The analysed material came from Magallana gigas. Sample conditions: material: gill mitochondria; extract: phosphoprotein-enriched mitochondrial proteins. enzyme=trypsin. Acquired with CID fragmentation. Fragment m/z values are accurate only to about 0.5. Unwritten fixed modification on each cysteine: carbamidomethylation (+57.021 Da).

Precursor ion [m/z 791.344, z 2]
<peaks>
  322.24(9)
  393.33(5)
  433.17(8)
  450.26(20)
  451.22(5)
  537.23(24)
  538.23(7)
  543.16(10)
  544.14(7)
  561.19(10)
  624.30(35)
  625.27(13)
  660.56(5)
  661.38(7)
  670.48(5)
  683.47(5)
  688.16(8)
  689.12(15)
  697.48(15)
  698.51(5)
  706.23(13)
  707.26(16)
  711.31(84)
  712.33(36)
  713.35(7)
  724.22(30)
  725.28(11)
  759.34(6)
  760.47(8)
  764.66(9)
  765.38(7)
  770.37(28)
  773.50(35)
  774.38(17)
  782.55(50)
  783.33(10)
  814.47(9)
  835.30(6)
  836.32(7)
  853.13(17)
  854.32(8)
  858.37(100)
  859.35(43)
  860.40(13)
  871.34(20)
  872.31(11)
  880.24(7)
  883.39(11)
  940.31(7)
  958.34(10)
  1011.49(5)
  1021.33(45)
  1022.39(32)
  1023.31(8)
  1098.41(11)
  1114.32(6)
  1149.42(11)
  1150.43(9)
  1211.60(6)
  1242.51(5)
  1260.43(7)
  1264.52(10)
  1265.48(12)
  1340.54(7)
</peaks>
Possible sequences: {"TSEDQYFSSSGAFR": 0.99}
Calculated monoisotopic mass: 1580.6743 Da | Matched intensity: 70% | Observed mass: 1580.673 Da
Marked peaks:
322.24,y2
393.33,y3
433.17,b4
450.26,y4
451.22,y4 isotope
537.23,y5
538.23,y5 isotope
543.16,b5-H2O
561.19,b5
624.30,y6
625.27,y6 isotope
697.48,y12++
706.23,b6-H2O
707.26,b6-NH3
711.31,y7
712.33,y7 isotope
724.22,b6
725.28,b6 isotope
782.55,p-H2O++
858.37,y8
859.35,y8 isotope
871.34,b7
872.31,b7 isotope
940.31,b8-H2O
958.34,b8
1021.33,y9
1022.39,y9 isotope
1114.32,b10-H2O
1149.42,y10
1150.43,y10 isotope
1242.51,b12-H2O
1260.43,b12
1264.52,y11